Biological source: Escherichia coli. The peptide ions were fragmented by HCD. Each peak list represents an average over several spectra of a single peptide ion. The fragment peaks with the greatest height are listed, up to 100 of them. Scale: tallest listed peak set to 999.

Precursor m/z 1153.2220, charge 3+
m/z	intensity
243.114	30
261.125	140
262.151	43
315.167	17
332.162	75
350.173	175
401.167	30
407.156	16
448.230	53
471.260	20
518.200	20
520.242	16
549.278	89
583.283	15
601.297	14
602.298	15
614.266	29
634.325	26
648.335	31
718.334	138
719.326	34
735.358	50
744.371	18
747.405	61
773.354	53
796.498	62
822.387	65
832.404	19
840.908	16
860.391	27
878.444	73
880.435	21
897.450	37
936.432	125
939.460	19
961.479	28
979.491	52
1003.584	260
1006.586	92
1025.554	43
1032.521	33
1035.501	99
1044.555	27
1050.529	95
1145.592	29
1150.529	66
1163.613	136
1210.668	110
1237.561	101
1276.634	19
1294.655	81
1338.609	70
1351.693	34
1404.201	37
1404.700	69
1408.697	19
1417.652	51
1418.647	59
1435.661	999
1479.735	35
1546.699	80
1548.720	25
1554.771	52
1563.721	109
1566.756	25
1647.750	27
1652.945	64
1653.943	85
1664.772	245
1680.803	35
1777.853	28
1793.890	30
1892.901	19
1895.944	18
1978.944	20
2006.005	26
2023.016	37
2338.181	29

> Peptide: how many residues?
Residue count: 31.

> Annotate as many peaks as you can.
262.151 y2
315.167 internal SNI
401.167 internal PTSD
407.156 internal QDY
448.230 y3
471.260 b4
520.242 internal QDYL
549.278 y4
634.325 b5
718.334 y12²⁺
735.358 y5
747.405 b6
773.354 y13-H2O²⁺
822.387 y6
840.908 b16²⁺
878.444 b7
897.450 b17²⁺
936.432 y7
939.460 b18-NH3²⁺
961.479 b8-H2O
979.491 b8
1032.521 b9-H2O
1035.501 y8
1050.529 b9
1150.529 y9
1163.613 b10
1237.561 y10
1276.634 b11-H2O
1294.655 b11
1338.609 y11
1408.697 b13
1417.652 y12-H2O
1418.647 y12-NH3
1435.661 y12
1479.735 b14
1546.699 y13-NH3
1563.721 y13
1566.756 b15
1647.750 y14-NH3
1664.772 y14
1680.803 b16
1777.853 y15
1793.890 b17
1978.944 y17
2023.016 b19

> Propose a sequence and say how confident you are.
VKQDYLMTAIMGGASNITQPTSDVNSWTWSR
Est. probability: 99%
Runners-up: n/a

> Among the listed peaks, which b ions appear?
b4, b5, b6, b7, b8, b9, b10, b11, b13, b14, b15, b16, b17 and b19.

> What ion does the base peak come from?
m/z 1435.661 is due to y12, that is, the last 12 residues (PTSDVNSWTWSR), charge 1+.

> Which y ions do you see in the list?
y2, y3, y4, y5, y6, y7, y8, y9, y10, y11, y12, y13, y14, y15 and y17.